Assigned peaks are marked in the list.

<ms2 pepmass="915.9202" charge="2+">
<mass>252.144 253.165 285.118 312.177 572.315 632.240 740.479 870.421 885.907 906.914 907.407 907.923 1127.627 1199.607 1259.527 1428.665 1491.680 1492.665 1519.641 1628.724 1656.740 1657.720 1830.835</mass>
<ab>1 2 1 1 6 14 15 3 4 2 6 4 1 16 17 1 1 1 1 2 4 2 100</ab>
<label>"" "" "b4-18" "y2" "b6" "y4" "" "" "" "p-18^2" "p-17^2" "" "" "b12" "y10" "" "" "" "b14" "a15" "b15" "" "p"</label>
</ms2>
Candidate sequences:
* SAGSLRPSQSLDC[Carbamidomethyl]C[Carbamidomethyl]HR - 0.90
Theoretical neutral mass: 1829.8261 Da
Error: -0.1 ppm
Intensity explained: 83%
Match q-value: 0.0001
Protein: DENN domain-containing protein 1C (DENND1C, Q8IV53)
Protein positions: 573-588
Observed mass: 1829.826 Da

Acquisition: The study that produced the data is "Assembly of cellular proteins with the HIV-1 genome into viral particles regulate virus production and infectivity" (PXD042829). Species: Homo sapiens. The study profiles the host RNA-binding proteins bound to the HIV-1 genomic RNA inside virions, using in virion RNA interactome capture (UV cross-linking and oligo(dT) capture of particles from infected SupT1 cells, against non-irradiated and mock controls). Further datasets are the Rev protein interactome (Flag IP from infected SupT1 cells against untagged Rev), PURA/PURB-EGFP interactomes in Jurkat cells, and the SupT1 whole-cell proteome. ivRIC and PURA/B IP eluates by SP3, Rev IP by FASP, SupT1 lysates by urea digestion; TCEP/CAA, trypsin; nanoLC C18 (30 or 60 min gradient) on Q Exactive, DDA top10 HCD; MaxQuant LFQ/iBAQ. The sample: strain: SupT1; material: Flag immunoprecipitate from cell lysate. The proteins were cleaved with trypsin. Tandem mass spectra were obtained on Q Exactive. Processing: isotope clusters collapsed and converted to charge 1; other peaks left as measured.